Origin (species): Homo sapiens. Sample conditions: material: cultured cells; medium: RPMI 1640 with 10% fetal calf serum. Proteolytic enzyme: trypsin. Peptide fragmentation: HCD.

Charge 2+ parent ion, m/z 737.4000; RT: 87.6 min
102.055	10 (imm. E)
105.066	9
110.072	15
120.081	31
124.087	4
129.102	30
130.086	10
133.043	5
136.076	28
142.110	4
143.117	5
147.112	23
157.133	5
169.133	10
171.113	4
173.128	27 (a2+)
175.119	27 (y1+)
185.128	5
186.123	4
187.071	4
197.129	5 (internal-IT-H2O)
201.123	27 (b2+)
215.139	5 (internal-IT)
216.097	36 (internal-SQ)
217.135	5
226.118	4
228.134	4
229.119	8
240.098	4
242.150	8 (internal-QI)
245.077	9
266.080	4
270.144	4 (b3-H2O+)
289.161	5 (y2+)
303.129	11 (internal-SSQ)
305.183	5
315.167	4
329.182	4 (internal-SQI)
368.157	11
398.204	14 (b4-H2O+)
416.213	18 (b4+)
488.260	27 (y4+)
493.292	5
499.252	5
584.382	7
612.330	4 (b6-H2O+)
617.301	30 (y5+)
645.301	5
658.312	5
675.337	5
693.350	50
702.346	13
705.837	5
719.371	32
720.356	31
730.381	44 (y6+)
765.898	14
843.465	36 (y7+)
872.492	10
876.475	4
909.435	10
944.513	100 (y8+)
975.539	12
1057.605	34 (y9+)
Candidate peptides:
  LSSQITLLEAQNR isolated at M+1 (fairly confident)
Modified residues: none
Chemical formula: C62H109N19O22
Calculated monoisotopic mass: 1471.7995 Da
Matched intensity: 50%
Precursor neutral mass: 1472.785 Da (M+1 peak)
Order taken from the database: L1-S2, S3-Q4, A10-Q11